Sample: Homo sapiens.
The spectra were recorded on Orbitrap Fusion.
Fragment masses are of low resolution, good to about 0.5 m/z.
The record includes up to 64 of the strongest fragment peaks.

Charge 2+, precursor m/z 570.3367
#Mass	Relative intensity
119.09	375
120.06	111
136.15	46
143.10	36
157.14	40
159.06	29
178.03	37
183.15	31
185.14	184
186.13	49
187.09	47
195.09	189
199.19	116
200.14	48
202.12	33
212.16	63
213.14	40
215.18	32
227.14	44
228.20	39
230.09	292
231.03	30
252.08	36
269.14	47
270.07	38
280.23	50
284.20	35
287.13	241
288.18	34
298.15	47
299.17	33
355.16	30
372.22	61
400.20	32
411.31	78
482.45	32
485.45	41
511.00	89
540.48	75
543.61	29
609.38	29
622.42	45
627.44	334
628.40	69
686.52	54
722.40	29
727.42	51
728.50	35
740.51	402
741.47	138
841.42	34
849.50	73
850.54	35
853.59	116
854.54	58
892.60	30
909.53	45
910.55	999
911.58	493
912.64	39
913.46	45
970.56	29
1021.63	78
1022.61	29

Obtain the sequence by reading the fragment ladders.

With a charge of 2+, the precursor at m/z 570.3367 amounts to 1138.659 Da as a neutral molecule.

y ladder, starting at 19.018 for water plus a proton, read from the C-terminus:
y 185.14: +166.12 = an unresolved gap
y 298.15: +113.01 = L/I
y 411.31: +113.16 = L/I
y 540.48: +129.17 = E
y 627.44: +86.96 = S
y 740.51: +113.07 = L/I
y 853.59: +113.08 = L/I
y 910.55: +56.96 = G
Gap from the last y ion to MH+: 229.12 = perhaps D + N, or K/Q + T (order unknown)

b ladder as read from the N-terminus, with a proton (1.007) as the base:
b2 230.09: +229.08 = perhaps D + N, or K/Q + T (order unknown)
b3 287.13: +57.04 = G
b4 400.20: +113.07 = L/I

Result: <229.08>GLLSELL<166.12>, incomplete where a mass is shown. Leu and Ile weigh the same, so both are written L.

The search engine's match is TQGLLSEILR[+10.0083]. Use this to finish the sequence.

TQ weighs 229.106, for the gap of 229.08.
R[+10.0083] weighs 166.109, for the gap of 166.12.
Whole peptide: calculated 1138.659 Da, measured 1138.659.

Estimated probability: 99%
Peak labels: 185.14 (y(1)), 202.12 (a(2)), 212.16 (b(2)-H2O), 230.09 (b(2)), 269.14 (b(3)-H2O), 280.23 (y(2)-H2O), 287.13 (b(3)), 298.15 (y(2)), 372.22 (a(4)), 400.20 (b(4)), 411.31 (y(3)), 511.00 (y(9)-H2O²⁺), 540.48 (y(4)), 609.38 (y(5)-H2O), 627.44 (y(5)), 628.40 (y(5) 13C), 722.40 (y(6)-H2O), 740.51 (y(6)), 741.47 (y(6) 13C), 853.59 (y(7)), 854.54 (y(7) 13C), 892.60 (y(8)-H2O), 910.55 (y(8)), 911.58 (y(8) 13C), 1021.63 (y(9)-NH3), 1022.61 (y(9)-NH3 13C)